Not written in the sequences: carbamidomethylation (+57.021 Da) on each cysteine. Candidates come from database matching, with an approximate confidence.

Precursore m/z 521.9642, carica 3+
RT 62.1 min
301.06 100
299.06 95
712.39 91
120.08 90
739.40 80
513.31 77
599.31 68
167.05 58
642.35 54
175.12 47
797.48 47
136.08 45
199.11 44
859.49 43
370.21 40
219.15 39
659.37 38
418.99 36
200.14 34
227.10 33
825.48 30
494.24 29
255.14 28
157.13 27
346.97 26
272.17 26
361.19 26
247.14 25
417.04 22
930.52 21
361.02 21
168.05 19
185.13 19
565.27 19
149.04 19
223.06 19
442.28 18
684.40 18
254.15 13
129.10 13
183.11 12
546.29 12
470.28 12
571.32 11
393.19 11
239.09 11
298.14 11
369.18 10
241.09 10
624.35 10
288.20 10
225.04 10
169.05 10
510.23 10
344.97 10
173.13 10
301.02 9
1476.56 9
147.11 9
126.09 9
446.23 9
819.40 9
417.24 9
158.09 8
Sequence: ARIEELIPEAAVPR
How sure: 0.99
Other candidates: none
Formula: C69H118N20O21 | Theoretical neutral mass: 1562.8780 Da | Source protein: DNA2/NAM7 helicase helicase domain-containing protein (NITMOv2_0128, A0A0K2G6J9) | Protein positions: 357-370 | Taxon: Nitrospira moscoviensis | Neutral mass: 1562.871 Da
Fragment ions:
  158.09 y1-NH3
  175.12 y1
  255.14 y2-NH3
  272.17 y2
  298.14 int(PEA)
  369.18 int(PEAA)
  370.21 y7(2+)
  442.28 y4
  513.31 y5
  599.31 b5
  624.35 y6-H2O
  642.35 y6
  684.40 a6
  712.39 b6
  739.40 y7
  797.48 a7
  825.48 b7

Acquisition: The biological material was derived from Nitrospira moscoviensis. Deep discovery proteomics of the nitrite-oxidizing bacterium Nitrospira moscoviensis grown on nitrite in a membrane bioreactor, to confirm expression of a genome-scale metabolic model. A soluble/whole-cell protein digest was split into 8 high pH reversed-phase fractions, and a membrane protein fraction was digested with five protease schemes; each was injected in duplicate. The sample: run type: fraction series; strain: M-1; genome: NZ_CP011801.1; material: cells; medium: NOB mineral salts medium with nitrite; setting: membrane bioreactor, steady state; extract: soluble protein fraction, high pH reversed-phase fractionated; fraction: high pH fraction 5. Proteolysis was carried out with trypsin. Instrument = Q Exactive.